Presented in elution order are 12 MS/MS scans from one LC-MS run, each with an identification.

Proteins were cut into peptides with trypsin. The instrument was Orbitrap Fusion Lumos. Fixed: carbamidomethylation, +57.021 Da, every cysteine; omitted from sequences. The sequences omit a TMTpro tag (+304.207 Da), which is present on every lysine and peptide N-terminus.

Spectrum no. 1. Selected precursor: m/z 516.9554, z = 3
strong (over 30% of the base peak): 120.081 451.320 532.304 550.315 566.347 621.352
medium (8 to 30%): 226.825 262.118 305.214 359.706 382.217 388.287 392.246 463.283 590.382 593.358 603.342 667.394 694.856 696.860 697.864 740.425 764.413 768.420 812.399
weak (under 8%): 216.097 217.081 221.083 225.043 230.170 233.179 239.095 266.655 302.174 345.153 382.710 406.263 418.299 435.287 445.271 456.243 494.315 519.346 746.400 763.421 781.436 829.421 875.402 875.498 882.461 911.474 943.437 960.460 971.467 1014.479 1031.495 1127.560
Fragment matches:
451.320  y1 +K
566.347  y2 +D
667.394  y3 +T
781.436  y4 +N
392.246  b1 +S
463.283  b2 +A
550.315  b3 +S
621.352  b4 +A
768.420  b5 +F
882.461  b6 +N
763.421  y4-H2O
764.413  y4-NH3
382.217  y4-H2O^2
382.710  y4-NH3^2
911.474  y5-NH3
456.243  y5-NH3^2
445.271  b2-H2O
532.304  b3-H2O
603.342  b4-H2O
435.287  a2
593.358  a4
740.425  a5
216.097  int(NT)
217.081  int(TD)
262.118  int(FN)
120.081  imm. F
305.214  cleaved tag
Proposed sequence: SASAFNTDK
Certainty: 0.99
PTMs: only the fixed ones; Theoretical neutral mass: 1547.8441 Da; Backbone bonds with an ion: 8 of 8; Stretches of unproven order: none

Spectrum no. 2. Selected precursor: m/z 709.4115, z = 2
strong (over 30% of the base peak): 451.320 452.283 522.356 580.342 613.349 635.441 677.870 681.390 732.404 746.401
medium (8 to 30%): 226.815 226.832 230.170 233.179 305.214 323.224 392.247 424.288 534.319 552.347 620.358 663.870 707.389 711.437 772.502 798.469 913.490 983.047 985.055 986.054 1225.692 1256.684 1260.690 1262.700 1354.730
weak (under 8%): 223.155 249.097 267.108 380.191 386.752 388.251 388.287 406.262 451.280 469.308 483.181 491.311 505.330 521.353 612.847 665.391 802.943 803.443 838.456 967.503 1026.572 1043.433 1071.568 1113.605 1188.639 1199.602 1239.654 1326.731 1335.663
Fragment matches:
451.320  y1 +K
711.437  y3 +PY
798.469  y4 +S
913.490  y5 +D
1026.572  y6 +I
392.247  b1 +S
505.330  b2 +I
620.358  b3 +D
707.389  b4 +S
967.503  b6 +PY
305.214  cleaved tag
Proposed sequence: SIDSPYK
Certainty: 0.90
PTMs: only the fixed ones; Theoretical neutral mass: 1416.8110 Da; Backbone bonds with an ion: 5 of 6; Stretches of unproven order: P5-Y6

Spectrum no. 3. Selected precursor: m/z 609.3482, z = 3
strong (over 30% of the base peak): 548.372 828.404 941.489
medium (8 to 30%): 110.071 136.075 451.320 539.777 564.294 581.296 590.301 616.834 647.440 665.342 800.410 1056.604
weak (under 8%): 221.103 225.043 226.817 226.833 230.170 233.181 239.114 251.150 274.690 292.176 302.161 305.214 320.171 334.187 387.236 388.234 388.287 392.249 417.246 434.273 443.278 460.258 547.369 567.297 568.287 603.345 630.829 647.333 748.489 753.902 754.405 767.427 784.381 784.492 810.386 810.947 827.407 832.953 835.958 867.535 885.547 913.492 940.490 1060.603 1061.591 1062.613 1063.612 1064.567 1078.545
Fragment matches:
451.320  y1 +K
548.372  y2 +P
274.690  y2^2
647.440  y3 +V
748.489  y4 +T
885.547  y5 +H
443.278  y5^2
392.249  b1 +S
564.294  b3 +GD
665.342  b4 +T
828.404  b5 +Y
941.489  b6 +L
1078.545  b7 +H
539.777  b7^2
590.301  b8^2 +T
867.535  y5-H2O
434.273  y5-H2O^2
647.333  b4-H2O
581.296  b8-H2O^2
630.829  b9-H2O^2
800.410  a5
913.492  a6
603.345  p-H2O^3
221.103  int(HT-H2O)
239.114  int(HT)
251.150  int(LH)
110.071  imm. H
136.075  imm. Y
305.214  cleaved tag
Proposed sequence: SGDTYLHTVPK
Certainty: 0.99
PTMs: only the fixed ones; Theoretical neutral mass: 1825.0231 Da; Backbone bonds with an ion: 9 of 10; Stretches of unproven order: G2-D3

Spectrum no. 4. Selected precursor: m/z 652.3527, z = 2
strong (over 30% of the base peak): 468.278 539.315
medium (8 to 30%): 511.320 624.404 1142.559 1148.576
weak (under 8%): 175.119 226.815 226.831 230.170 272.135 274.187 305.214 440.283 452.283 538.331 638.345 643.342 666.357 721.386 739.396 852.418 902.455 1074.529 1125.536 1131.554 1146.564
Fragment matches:
175.119  y1 +R
666.357  y5
852.418  y7 +GE
452.283  b1 +F
638.345  b3 +GE
739.396  b4 +T
902.455  b5 +Y
272.135  y2-NH3
721.386  b4-H2O
643.342  p-H2O^2
305.214  cleaved tag
Proposed sequence: FGETYINR
Certainty: 0.90
PTMs: only the fixed ones; Theoretical neutral mass: 1302.6893 Da; Backbone bonds with an ion: 5 of 7; Stretches of unproven order: G2-E3, I6-N7

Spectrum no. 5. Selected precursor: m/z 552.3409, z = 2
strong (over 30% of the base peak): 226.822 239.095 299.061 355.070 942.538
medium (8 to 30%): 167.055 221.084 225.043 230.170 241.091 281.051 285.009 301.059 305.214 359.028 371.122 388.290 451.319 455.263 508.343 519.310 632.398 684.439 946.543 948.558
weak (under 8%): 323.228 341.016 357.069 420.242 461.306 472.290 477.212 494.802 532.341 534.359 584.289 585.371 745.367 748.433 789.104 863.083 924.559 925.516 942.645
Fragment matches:
472.290  y4
585.371  y5 +L
684.439  y6 +V
420.242  b1 +D
519.310  b2 +V
632.398  b3 +L
455.263  y4-NH3
305.214  cleaved tag
Proposed sequence: DVLPLSR
Certainty: 0.90
PTMs: only the fixed ones; Theoretical neutral mass: 1102.6671 Da; Backbone bonds with an ion: 3 of 6; Stretches of unproven order: P4-R7

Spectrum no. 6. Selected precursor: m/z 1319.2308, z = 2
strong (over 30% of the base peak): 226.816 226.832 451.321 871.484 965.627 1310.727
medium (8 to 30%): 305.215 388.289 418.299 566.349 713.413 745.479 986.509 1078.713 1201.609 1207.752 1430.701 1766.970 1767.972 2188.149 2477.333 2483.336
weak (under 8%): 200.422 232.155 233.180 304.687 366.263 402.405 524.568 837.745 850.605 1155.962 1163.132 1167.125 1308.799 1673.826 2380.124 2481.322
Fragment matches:
451.321  y1 +K
566.349  y2 +D
713.413  y3 +F
871.484  y5 +GT
986.509  y6 +D
1201.609  y8 +SQ
1430.701  y10 +TQ
418.299  b1 +L
850.605  b2 +K
965.627  b3 +D
1078.713  b4 +L
1207.752  b5 +E
1308.799  b6 +T
1766.970  b10
1310.727  p-NH3^2
305.215  cleaved tag
1767.972  b10 isotope
Proposed sequence: LKDLETQSQDGTFDK
Certainty: 0.99
PTMs: only the fixed ones; Theoretical neutral mass: 2636.4479 Da; Backbone bonds with an ion: 12 of 14; Stretches of unproven order: S8-Q9, G11-T12

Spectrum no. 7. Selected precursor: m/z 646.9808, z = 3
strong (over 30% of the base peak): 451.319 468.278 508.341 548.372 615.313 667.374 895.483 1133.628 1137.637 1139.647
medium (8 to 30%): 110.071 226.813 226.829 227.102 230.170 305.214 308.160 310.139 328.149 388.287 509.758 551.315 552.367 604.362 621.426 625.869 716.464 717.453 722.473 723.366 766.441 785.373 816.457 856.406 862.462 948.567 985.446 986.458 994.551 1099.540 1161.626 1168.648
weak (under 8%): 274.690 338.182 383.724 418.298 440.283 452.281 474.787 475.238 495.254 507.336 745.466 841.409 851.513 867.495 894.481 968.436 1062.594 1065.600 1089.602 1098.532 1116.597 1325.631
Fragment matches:
338.182  y2 +YR
475.238  y3 +H
785.373  y5 +YF
856.406  y6 +A
985.446  y7 +E
1098.532  y8 +L
468.278  b1 +Y
615.313  b2 +M(ox)
841.409  b4 +PE
551.315  b2-CH4SO
440.283  a1
110.071  imm. H
305.214  cleaved tag
Proposed sequence: YM(ox)PELEAYFHYR
Certainty: 0.90
PTMs: oxidation on M2; Theoretical neutral mass: 1937.9307 Da; Backbone bonds with an ion: 8 of 11; Stretches of unproven order: P3-E4, Y8-F9, Y11-R12

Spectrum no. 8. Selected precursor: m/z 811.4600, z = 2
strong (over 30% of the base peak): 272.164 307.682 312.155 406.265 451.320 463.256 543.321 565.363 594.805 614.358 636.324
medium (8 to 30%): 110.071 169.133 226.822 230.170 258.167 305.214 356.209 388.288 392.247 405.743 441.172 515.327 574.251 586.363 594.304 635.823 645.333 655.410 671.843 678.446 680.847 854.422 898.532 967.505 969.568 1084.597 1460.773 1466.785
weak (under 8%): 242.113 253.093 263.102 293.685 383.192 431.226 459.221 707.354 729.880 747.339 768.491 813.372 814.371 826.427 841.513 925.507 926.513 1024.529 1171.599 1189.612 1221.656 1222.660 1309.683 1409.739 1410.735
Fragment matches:
451.320  y1 +K
655.410  y3 +GF
768.491  y4 +I
707.354  b4
854.422  b5 +F
967.505  b6 +I
1024.529  b7 +G
1171.599  b8 +F
898.532  y5-NH3
406.265  a1
826.427  a5
305.214  cleaved tag
Proposed sequence: EDTGFIGFK
Certainty: 0.90
PTMs: only the fixed ones; Theoretical neutral mass: 1620.9009 Da; Backbone bonds with an ion: 5 of 8; Stretches of unproven order: E1-G4
Another precursor seems to contribute: THAPVDFDTAVASTITSHDAGYINK, charge 4, m/z 810.68; its peaks: b2 543.321, y2 565.363, b3 614.358, y3 678.446, y4 841.513, b6 925.507, y6 969.568, y7 1084.597, y8 1221.656, y10 1409.739

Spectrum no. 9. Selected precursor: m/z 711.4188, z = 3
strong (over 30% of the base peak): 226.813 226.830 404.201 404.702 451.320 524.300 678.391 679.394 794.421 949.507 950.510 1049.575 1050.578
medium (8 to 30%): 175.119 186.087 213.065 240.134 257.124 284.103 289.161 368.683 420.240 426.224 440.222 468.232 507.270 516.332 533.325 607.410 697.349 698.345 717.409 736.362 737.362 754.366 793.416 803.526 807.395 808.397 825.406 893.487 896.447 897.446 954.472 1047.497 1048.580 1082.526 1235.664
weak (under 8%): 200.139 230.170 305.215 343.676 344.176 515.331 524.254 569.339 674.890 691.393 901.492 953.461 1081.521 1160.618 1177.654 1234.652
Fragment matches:
451.320  y1 +K
607.410  y3 +GV
803.526  y5 +PV
420.240  b1 +D
533.325  b2 +I
717.409  b4 +PS
901.492  b6 +PS
305.215  cleaved tag
Proposed sequence: DIPSPSITDVPVGVK
Certainty: 0.90
PTMs: only the fixed ones; Theoretical neutral mass: 2131.2386 Da; Backbone bonds with an ion: 7 of 14; Stretches of unproven order: P3-S4, P5-S6, I7-V10, P11-V12, G13-V14

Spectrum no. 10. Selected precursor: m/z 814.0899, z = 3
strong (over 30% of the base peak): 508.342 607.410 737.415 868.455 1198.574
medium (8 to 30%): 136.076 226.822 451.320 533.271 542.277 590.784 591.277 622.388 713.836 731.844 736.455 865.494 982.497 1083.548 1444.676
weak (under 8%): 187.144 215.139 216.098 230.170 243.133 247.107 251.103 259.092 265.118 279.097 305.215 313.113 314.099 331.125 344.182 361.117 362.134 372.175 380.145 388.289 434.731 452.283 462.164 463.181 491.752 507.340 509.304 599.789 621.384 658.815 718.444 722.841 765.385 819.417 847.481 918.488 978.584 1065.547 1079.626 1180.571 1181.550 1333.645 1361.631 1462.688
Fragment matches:
451.320  y1 +K
508.342  y2 +G
607.410  y3 +V
736.455  y4 +E
865.494  y5 +E
978.584  y6 +L
1079.626  y7 +T
452.283  b1 +F
509.304  b2 +G
622.388  b3 +I
737.415  b4 +D
868.455  b5 +M
982.497  b6 +N
1083.548  b7 +T
1198.574  b8 +D
1361.631  b9 +Y
1462.688  b10 +T
718.444  y4-H2O
847.481  y5-H2O
1180.571  b8-H2O
1181.550  b8-NH3
1444.676  b10-H2O
1333.645  a9
187.144  int(TL-CO)
215.139  int(TL)
216.098  int(NT)
243.133  int(LE)
247.107  int(YT-H2O)
251.103  int(DY-CO)
259.092  int(EE)
265.118  int(YT)
279.097  int(DY)
313.113  int(NTD-H2O)
331.125  int(NTD)
344.182  int(TLE)
361.117  int(DMN)
362.134  int(TDY-H2O)
372.175  int(LEE)
380.145  int(TDY)
462.164  int(DMNT)
136.076  imm. Y
305.215  cleaved tag
Proposed sequence: FGIDMNTDYTLEEVGK
Certainty: 0.99
PTMs: only the fixed ones; Theoretical neutral mass: 2439.2489 Da; Backbone bonds with an ion: 15 of 15; Stretches of unproven order: none

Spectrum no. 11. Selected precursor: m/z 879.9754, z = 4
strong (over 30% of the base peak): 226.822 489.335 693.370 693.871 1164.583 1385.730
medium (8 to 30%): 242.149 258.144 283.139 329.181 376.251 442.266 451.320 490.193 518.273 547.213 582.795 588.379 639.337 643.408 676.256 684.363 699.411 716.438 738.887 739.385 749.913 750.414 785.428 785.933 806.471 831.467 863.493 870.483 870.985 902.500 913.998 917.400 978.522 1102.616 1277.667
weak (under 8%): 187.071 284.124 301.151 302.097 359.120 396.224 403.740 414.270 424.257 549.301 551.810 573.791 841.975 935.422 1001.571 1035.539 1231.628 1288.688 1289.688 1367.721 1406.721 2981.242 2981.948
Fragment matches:
451.320  y1 +K
588.379  y2 +H
716.438  y3 +Q
831.467  y4 +D
902.500  y5 +A
1001.571  y6 +V
1102.616  y7 +T
551.810  y7^2
1288.688  y9 +GE
1385.730  y10 +P
693.370  y10^2
749.913  y11^2 +L
785.428  y12^2 +A
841.975  y13^2 +L
870.483  y14^2 +G
913.998  y15^2 +S
376.251  b1 +A
489.335  b2 +L
643.408  b4 +PG
806.471  b5 +Y
863.493  b6 +G
978.522  b7 +D
1035.539  b8 +G
1164.583  b9 +E
1277.667  b10 +I
699.411  y3-NH3
1367.721  y10-H2O
684.363  y10-H2O^2
187.071  int(GE)
242.149  int(IQ)
258.144  int(ISG)
283.139  int(QAT-H2O)
284.124  int(PGE)
301.151  int(QAT)
302.097  int(DGE)
329.181  int(SGLA)
359.120  int(GDGE)
490.193  int(PGYGD)
547.213  int(PGYGDG)
693.871  y10^2 isotope
750.414  y11^2 isotope
785.933  y12^2 isotope
870.985  y14^2 isotope
1289.688  y9 isotope
Proposed sequence: ALPGYGDGEIQATISGLALPGETVADQHK
Certainty: 0.99
PTMs: only the fixed ones; Theoretical neutral mass: 3515.8757 Da; Backbone bonds with an ion: 23 of 28; Stretches of unproven order: P3-G4, Q11-I14, G21-E22

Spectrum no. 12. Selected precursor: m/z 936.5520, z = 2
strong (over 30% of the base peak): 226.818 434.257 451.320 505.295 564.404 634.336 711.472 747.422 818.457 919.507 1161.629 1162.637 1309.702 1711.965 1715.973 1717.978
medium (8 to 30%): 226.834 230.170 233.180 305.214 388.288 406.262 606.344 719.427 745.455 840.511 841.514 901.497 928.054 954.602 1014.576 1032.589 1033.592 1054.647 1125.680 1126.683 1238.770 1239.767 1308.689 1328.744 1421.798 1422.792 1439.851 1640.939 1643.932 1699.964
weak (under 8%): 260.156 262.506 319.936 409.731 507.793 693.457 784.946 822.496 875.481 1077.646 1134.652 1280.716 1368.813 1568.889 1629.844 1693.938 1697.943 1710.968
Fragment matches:
451.320  y1 +K
564.404  y2 +L
711.472  y3 +F
840.511  y4 +E
1054.647  y6 +TL
1125.680  y7 +A
1238.770  y8 +L
434.257  b1 +E
505.295  b2 +A
634.336  b3 +E
747.422  b4 +L
818.457  b5 +A
919.507  b6 +T
1032.589  b7 +L
1161.629  b8 +E
1308.689  b9 +F
1421.798  b10 +L
693.457  y3-H2O
822.496  y4-H2O
901.497  b6-H2O
1014.576  b7-H2O
406.262  a1
606.344  a3
719.427  a4
305.214  cleaved tag
841.514  y4 isotope
1033.592  b7 isotope
1162.637  b8 isotope
1239.767  y8 isotope
Proposed sequence: EAELATLEFLK
Certainty: 0.99
PTMs: only the fixed ones; Theoretical neutral mass: 1871.0901 Da; Backbone bonds with an ion: 10 of 10; Stretches of unproven order: none